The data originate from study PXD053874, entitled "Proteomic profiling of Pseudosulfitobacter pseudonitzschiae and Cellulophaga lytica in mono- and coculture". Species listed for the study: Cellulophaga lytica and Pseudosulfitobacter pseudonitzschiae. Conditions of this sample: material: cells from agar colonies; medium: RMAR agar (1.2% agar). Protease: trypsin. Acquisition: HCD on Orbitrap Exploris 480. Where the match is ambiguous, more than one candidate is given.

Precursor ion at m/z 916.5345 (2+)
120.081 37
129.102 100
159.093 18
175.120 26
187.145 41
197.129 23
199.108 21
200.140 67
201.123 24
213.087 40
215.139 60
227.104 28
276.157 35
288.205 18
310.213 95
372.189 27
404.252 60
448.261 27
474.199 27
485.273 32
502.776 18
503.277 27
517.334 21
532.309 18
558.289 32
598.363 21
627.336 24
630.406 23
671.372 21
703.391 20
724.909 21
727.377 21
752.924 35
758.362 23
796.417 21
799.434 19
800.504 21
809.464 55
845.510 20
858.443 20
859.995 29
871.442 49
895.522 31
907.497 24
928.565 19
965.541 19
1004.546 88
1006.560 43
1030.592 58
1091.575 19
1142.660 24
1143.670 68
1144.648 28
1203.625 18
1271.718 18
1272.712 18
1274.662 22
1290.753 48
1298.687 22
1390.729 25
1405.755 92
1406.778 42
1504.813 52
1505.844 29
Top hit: ITIVDFLNASQLIKKE - 0.99
Formula: C84H142N20O25 | Theoretical neutral mass: 1831.0455 Da | Precursor error: +4.9 ppm | Share of listed intensity explained: 43% | Cleavages seen: 12 of 15 | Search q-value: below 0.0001 | From protein: Putative auto-transporter adhesin head GIN domain-containing protein (Celly_1864, F0RCJ0) | Location: 259-274 | Organism: Cellulophaga lytica | Observed mass: 1831.054 Da | Residues the ladder does not order: N8-A9, S10-Q11, K15-E16
Assignments: 276.157 -> y2+; 404.252 -> y3+; 517.334 -> y4+; 630.406 -> y5+; 845.510 -> y7+; 1030.592 -> y9+; 1143.670 -> y10+; 1290.753 -> y11+; 1405.755 -> y12+; 703.391 -> y12++; 1504.813 -> y13+; 752.924 -> y13++; 809.464 -> y14++; 859.995 -> y15++; 215.139 -> b2+; 1272.712 -> y11-H2O+; 197.129 -> b2-H2O+; 310.213 -> b3-H2O+; 671.372 -> b6-H2O+; 1298.687 -> b12-NH3+; 187.145 -> a2+; 120.081 -> Imm-F